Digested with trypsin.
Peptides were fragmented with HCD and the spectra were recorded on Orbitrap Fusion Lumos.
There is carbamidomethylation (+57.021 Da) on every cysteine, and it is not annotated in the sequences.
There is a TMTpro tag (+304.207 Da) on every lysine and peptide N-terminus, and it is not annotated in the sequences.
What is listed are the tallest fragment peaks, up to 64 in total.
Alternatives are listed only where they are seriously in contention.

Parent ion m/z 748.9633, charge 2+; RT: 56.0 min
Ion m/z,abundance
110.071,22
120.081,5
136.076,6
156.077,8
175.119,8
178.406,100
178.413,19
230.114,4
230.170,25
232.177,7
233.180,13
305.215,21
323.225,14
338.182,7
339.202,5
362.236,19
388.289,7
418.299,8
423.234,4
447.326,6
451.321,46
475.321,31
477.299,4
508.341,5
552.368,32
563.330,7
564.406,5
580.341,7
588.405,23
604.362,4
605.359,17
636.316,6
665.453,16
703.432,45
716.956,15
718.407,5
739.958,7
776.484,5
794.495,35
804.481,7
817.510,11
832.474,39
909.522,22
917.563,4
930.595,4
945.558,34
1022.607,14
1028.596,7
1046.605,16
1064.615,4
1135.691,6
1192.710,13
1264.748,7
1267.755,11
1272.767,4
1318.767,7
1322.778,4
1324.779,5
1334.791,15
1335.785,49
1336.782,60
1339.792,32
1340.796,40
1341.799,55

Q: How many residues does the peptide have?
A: Peptide length = 8 residues.

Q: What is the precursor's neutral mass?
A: Taking the proton mass 1.00728 off the m/z and then multiplying by 2 gives 1495.912 Da.

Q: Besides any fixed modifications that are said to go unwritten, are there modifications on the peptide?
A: No, none to report.

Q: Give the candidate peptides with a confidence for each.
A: GLIDEITK, probability 99%

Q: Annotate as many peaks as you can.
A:
intact tag: 305.215
b1: 362.236
a2: 447.326
y1: 451.321
b2: 475.321
y2: 552.368
b3: 588.405
y3: 665.453
b4: 703.432
precursor-H2O++: 739.958
y4-H2O: 776.484
y4: 794.495
a5: 804.481
b5: 832.474
y5: 909.522
a6: 917.563
b6: 945.558
y6: 1022.607
b7-H2O: 1028.596
b7: 1046.605
y7: 1135.691

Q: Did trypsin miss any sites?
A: Zero.

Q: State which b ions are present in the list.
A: b1, b2, b3, b4, b5, b6 and b7.